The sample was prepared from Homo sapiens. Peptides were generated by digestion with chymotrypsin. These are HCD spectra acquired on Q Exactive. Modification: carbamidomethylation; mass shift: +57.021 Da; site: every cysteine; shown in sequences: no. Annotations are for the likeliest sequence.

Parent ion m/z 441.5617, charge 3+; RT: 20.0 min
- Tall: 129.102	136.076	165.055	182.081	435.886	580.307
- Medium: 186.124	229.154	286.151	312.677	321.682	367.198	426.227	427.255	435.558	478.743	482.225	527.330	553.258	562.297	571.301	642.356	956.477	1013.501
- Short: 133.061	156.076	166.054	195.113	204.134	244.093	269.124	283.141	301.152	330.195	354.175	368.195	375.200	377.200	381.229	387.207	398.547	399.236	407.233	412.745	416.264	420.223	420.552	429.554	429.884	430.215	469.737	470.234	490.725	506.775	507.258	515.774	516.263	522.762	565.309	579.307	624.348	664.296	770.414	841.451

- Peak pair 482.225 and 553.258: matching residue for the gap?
  The peaks are 71.033 apart, matching alanine (A) with residue mass 71.037.

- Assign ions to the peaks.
  182.08 (y1) | 367.20 (y3) | 482.23 (y4) | 553.26 (y5) | 398.55 (y10^3) | 286.15 (b2) | 399.24 (b3) | 527.33 (b4) | 642.36 (b5) | 321.68 (b5^2) | 770.41 (b6) | 841.45 (b7) | 956.48 (b8) | 478.74 (b8^2) | 1013.50 (b9) | 507.26 (b9^2) | 571.30 (b10^2) | 664.30 (y6-NH3) | 269.12 (b2-NH3) | 624.35 (b5-H2O) | 312.68 (b5-H2O^2) | 377.20 (b6-NH3^2) | 469.74 (b8-H2O^2) | 470.23 (b8-NH3^2) | 562.30 (b10-H2O^2) | 435.56 (p-H2O^3) | 435.89 (p-NH3^3) | 186.12 (internal GK) | 244.09 (internal DQ) | 301.15 (internal DGK) | 136.08 (Y immonium)

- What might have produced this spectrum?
  ERLKDQADGKY - 99%